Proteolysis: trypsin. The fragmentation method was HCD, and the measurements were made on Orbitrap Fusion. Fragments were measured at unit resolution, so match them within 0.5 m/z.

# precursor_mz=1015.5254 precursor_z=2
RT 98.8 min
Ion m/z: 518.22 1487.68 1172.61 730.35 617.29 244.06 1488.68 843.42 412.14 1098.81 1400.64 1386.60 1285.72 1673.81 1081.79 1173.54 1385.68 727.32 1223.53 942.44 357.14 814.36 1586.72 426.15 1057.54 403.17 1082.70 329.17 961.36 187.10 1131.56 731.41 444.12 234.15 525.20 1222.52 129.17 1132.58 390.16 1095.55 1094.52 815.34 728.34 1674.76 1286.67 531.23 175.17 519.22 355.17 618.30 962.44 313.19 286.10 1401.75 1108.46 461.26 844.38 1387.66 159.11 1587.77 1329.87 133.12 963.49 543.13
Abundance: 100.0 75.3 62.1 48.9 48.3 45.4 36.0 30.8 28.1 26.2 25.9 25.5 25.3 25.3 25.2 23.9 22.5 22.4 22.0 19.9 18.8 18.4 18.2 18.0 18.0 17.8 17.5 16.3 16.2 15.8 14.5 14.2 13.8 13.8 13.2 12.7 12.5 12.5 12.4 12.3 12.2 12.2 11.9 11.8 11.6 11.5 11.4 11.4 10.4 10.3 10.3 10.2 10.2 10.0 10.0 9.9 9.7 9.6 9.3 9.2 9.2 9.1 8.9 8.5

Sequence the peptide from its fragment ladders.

In neutral form, the 2+ precursor at m/z 1015.5254 has a mass of 2029.036 Da.

Reading the y ions from the C-terminus, with water plus a proton (19.018) as the start:
y1 175.17: +156.15 = R
y(n) 461.26: +286.09 = residues left unassigned
y(n) 518.22: +56.96 = G
y(n) 617.29: +99.07 = V
y(n) 730.35: +113.06 = L/I
y(n) 843.42: +113.07 = L/I
y(n) 942.44: +99.02 = V
y(n) 1057.54: +115.10 = D
y(n) 1172.61: +115.07 = D
y(n) 1285.72: +113.11 = L/I
y(n) 1400.64: +114.92 = D
y(n) 1487.68: +87.04 = S
y(n) 1586.72: +99.04 = V
y(n) 1673.81: +87.09 = S
Taking the last y ion from MH+ leaves 356.23 = residues left unassigned

b ladder as read from the N-terminus, with a proton (1.007) as the base:
b(n) 187.10: +186.09 = a gap (could be W, or A + D, or E + G, or S + V, in either order)
b(n) 244.06: +56.96 = G
b(n) 357.14: +113.08 = L/I
b(n) 444.12: +86.98 = S
b(n) 543.13: +99.01 = V

Sequence with mass gaps: <186.09>GLSVSDLDDVLLVG<286.09>R. Each L may be isoleucine.

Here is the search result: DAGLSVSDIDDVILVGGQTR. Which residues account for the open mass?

186.09: DA, 186.064 by calculation
286.09: GQT, 286.128 by calculation
Calculated mass 2029.033 Da; observed 2029.036 Da.

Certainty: 99%
Peak identities: y1+ 175.17, y4+ 461.26, y5+ 518.22, y6+ 617.29, y7+ 730.35, y8+ 843.42, y9+ 942.44, y10+ 1057.54, y11+ 1172.61, y12+ 1285.72, y13+ 1400.64, y14+ 1487.68, y15+ 1586.72, y16+ 1673.81, b2+ 187.10, b3+ 244.06, b4+ 357.14, b5+ 444.12, b6+ 543.13, b5-H2O+ 426.15, b6-H2O+ 525.20, b8-H2O+ 727.32, a2+ 159.11, a4+ 329.17, a14+ 1385.68, y5+ isotope 519.22, y6+ isotope 618.30, b8-H2O+ isotope 728.34, y7+ isotope 731.41, y8+ isotope 844.38, y11+ isotope 1173.54, y12+ isotope 1286.67, y13+ isotope 1401.75, y14+ isotope 1488.68, y15+ isotope 1587.77, y16+ isotope 1674.76